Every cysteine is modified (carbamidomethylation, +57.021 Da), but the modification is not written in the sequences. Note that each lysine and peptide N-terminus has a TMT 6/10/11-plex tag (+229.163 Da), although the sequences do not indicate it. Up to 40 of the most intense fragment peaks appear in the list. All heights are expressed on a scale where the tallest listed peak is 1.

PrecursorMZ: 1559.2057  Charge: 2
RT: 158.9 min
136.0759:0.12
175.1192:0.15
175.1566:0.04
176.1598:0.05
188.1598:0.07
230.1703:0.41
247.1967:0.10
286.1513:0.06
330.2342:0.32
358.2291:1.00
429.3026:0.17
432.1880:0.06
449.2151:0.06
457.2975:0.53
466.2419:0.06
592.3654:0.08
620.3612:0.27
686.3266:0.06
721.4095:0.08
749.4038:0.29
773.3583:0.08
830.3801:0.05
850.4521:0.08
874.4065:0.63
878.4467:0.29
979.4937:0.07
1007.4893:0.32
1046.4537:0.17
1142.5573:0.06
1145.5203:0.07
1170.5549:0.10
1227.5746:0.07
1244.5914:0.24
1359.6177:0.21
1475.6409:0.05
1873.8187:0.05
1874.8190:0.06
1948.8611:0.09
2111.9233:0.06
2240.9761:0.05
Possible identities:
  QVYEEEYGSSLEDDVVGDTSGYYQR (confidence 0.99)
PTMs: only the fixed ones | Precursor mass error: +1.0 ppm | Intensity explained: 91% | Cleavages seen: 17 of 24 | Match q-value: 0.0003 | Taxon: Homo sapiens | Residues whose order the peaks leave open: S9-D13, G17-D18, G21-Y22, Y23-Q24
Assigned peaks:
* 358.2291 = b1
* 874.4065 = y7
* 457.2975 = b2
* 230.1703 = intact tag
* 1007.4893 = b6
* 330.2342 = a1
* 749.4038 = b4
* 878.4467 = b5
* 620.3612 = b3
* 1244.5914 = y11
* 1359.6177 = y12
* 429.3026 = a2
* 1046.4537 = y9
* 175.1192 = y1
* 136.0759 = Y immonium
* 1170.5549 = b7
* 592.3654 = a3
* 721.4095 = a4
* 773.3583 = y6
* 850.4521 = a5
* 1145.5203 = y10
* 979.4937 = a6
* 1227.5746 = b8
* 1874.8190 = b14 isotope
* 449.2151 = y3-NH3
* 466.2419 = y3
* 286.1513 = y2-NH3
* 686.3266 = y5
* 1142.5573 = a7
* 1873.8187 = b14

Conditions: The biological material was derived from Homo sapiens. Recorded for this sample: material: lung tissue; clinical group: never-smoker lung adenocarcinoma without EGFR or ALK alteration; extract: tryptic peptides, high-pH reversed-phase fraction, global proteome; fraction: 22. Enzymatic digestion was performed using trypsin. Which instrument and fragmentation? Q Exactive and HCD.